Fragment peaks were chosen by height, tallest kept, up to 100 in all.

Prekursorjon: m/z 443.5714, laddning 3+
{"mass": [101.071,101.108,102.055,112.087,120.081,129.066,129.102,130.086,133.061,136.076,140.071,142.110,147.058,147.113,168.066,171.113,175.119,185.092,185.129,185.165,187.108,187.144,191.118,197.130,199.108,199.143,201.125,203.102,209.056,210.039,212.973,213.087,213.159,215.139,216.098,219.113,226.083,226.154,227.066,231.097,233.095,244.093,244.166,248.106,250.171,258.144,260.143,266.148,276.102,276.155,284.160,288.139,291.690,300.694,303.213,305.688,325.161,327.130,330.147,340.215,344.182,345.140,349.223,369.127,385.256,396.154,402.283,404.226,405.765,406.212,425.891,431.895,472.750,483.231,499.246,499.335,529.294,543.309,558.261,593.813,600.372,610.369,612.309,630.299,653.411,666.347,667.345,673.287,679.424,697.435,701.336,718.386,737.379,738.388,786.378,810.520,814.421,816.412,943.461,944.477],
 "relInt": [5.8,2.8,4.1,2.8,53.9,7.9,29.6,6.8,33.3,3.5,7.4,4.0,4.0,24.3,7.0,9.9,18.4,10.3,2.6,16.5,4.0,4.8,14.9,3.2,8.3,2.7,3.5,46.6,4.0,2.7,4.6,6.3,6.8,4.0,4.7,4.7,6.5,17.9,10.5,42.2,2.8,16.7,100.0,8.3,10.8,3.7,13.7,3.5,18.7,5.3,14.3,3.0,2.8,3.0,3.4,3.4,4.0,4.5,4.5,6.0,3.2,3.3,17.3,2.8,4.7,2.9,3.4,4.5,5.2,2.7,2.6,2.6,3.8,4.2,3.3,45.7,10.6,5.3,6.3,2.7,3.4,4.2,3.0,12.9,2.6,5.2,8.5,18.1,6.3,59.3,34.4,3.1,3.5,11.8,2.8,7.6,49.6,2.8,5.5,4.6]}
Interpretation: DQTC[Propionamide]IPTPVKR, probability 0.99
Molecular formula: C56H97N17O18S
Precursor mass error: +0.4 ppm
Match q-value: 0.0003
Protein match: Dihydropyrimidinase (DPYS, E1BFN6)
Protein's organism: Bos taurus
Cleavage: one end was not made by the enzyme
Residues whose order the peaks leave open: D1-Q2
What each peak is: 101.071 (imm Q), 101.108 (imm K), 112.087 (imm R-17), 175.119 (y1), 216.098 (a2), 226.083 (b2-18), 227.066 (b2-17), 244.093 (b2), 250.171 (y4(2+)), 291.690 (y5-18(2+)), 300.694 (y5(2+)), 303.213 (y2), 327.130 (b3-18), 340.215 (y6-18(2+)), 345.140 (b3), 349.223 (y6(2+)), 385.256 (y3-17), 402.283 (y3), 405.765 (y7(2+)), 499.335 (y4), 543.309 (y9(2+)), 679.424 (y6-18), 697.435 (y6), 810.520 (y7)

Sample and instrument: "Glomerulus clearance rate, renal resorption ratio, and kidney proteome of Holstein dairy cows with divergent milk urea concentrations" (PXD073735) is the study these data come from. Taxon: Bos taurus. Conditions of this sample: strain: German Holstein; material: kidney cortex and medulla; medium: total mixed ration, 15% crude protein. Digested with trypsin. What were the spectra measured on? Q Exactive HF.